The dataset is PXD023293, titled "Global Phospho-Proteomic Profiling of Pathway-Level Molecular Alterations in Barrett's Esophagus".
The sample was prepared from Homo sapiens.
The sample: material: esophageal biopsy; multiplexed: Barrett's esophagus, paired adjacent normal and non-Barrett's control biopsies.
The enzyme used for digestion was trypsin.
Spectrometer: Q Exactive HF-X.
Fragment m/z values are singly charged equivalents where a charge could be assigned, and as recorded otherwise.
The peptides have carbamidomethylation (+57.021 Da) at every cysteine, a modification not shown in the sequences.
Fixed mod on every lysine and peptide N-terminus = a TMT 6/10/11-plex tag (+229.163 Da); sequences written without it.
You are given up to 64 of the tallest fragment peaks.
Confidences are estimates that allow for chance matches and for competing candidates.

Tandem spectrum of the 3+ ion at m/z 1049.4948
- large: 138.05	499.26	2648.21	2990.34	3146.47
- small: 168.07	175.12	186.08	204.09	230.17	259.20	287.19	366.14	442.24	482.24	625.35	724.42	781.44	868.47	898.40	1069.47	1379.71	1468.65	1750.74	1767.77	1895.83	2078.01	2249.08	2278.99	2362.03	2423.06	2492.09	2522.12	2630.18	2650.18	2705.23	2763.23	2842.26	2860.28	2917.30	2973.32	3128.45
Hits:
#1 GPP[Oxidation]GAVGSP[Oxidation]GVNGAP[Oxidation]GEAGRDGNP[Oxidation]GNDGPP[Oxidation]GR	0.35
Peaks accounted for: p = 3146.47, y5 = 499.26, b27 = 2648.21, b21 = 2078.01, y31 = 2860.28, b1 = 287.19, whole tag = 230.17, y11 = 1069.47, y24 = 2278.99, b8 = 868.47, y30 = 2763.23, y26 = 2423.06, b27-18 = 2630.18, b5 = 625.35, b6 = 724.42, b23 = 2249.08, y15 = 1468.65, y18-17 = 1750.74, y4 = 442.24, y1 = 175.12, y9 = 898.40, y27 = 2522.12, b14 = 1379.71, y18 = 1767.77, b28 = 2705.23, a1 = 259.20, y29 = 2650.18, b7 = 781.44, y5-17 = 482.24, y20 = 1895.83, y31-18 = 2842.26